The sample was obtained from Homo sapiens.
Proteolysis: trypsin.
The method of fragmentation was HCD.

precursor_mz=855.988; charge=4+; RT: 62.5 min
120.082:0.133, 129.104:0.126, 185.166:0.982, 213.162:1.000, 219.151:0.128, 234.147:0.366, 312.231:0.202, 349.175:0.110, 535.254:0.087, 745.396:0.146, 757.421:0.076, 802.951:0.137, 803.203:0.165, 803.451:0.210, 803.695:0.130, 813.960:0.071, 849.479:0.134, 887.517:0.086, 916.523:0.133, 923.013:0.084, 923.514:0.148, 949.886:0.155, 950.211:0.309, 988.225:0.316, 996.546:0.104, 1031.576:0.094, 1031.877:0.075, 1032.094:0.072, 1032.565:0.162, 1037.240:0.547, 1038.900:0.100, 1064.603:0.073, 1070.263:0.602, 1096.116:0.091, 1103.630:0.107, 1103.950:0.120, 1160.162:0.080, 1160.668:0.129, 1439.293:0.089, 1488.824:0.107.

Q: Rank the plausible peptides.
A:
1. LVVFDTSLQVKKAFFALVTNGVRAAPLWDSK (0.99)

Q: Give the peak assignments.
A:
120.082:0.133 F immonium, 129.104:0.126 y(1)-H2O, 185.166:0.982 a(2), 213.162:1.000 b(2), 219.151:0.128 ?, 234.147:0.366 y(2), 312.231:0.202 b(3), 349.175:0.110 y(3), 535.254:0.087 y(4), 745.396:0.146 y(6), 757.421:0.076 y(14)^2, 802.951:0.137 y(29)^4, 803.203:0.165 y(29)^4+i, 803.451:0.210 y(29)^4+2i, 803.695:0.130 y(29)^4+3i, 813.960:0.071 y(15)^2, 849.479:0.134 y(16)^2, 887.517:0.086 ?, 916.523:0.133 ?, 923.013:0.084 y(17)^2, 923.514:0.148 y(17)^2+i, 949.886:0.155 ?, 950.211:0.309 ?, 988.225:0.316 y(27)^3, 996.546:0.104 y(18)^2, 1031.576:0.094 ?, 1031.877:0.075 ?, 1032.094:0.072 ?, 1032.565:0.162 ?, 1037.240:0.547 y(28)^3, 1038.900:0.100 ?, 1064.603:0.073 ?, 1070.263:0.602 y(29)^3, 1096.116:0.091 y(20)^2, 1103.630:0.107 ?, 1103.950:0.120 ?, 1160.162:0.080 y(21)^2, 1160.668:0.129 y(21)^2+i, 1439.293:0.089 ?, 1488.824:0.107 ?.